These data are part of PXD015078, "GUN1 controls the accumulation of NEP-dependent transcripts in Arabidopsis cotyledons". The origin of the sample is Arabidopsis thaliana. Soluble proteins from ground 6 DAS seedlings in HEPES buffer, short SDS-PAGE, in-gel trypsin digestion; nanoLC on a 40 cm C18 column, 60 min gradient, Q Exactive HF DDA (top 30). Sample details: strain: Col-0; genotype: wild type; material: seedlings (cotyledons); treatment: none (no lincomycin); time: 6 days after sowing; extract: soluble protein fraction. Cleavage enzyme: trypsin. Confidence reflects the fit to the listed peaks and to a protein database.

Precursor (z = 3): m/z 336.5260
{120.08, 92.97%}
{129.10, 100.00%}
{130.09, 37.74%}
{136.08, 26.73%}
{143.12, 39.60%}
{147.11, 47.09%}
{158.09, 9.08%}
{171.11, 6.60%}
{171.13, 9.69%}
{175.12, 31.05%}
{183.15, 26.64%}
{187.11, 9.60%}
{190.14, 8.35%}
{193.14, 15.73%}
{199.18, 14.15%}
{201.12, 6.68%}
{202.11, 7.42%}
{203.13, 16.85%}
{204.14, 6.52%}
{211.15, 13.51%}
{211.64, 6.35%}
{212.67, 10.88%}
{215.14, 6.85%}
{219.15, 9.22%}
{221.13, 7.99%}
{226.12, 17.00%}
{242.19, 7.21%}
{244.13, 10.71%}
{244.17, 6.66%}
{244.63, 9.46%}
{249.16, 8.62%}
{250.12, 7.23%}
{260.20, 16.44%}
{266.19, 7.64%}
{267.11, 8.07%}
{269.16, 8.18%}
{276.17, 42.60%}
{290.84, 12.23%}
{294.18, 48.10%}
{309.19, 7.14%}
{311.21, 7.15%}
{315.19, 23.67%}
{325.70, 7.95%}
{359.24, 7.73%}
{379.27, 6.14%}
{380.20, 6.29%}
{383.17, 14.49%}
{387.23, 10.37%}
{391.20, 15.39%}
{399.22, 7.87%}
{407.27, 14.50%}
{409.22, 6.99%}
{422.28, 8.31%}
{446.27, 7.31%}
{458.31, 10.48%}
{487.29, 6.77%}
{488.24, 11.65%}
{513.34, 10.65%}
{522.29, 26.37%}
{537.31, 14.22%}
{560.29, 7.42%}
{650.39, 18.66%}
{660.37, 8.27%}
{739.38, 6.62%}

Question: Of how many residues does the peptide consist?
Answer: 8 residues.

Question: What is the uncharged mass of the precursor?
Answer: 1006.556 Da, which is the difference m/z − 1.00728 multiplied by 3.

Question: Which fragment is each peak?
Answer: 147.11 -> y1 +K; 294.18 -> y2 +F; 422.28 -> y3 +K; 211.64 -> y3(2+); 537.31 -> y4 +D; 269.16 -> y4(2+); 650.39 -> y5 +I; 325.70 -> y5(2+); 129.10 -> y1-H2O; 130.09 -> y1-NH3; 203.13 -> y3-NH3(2+); 407.27 -> b4-CH4SO; 522.29 -> b5-CH4SO; 315.19 -> parent-CH4SO(3+); 120.08 -> immonium F

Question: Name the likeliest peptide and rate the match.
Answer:
- M[Oxidation]PIIDKFK, secure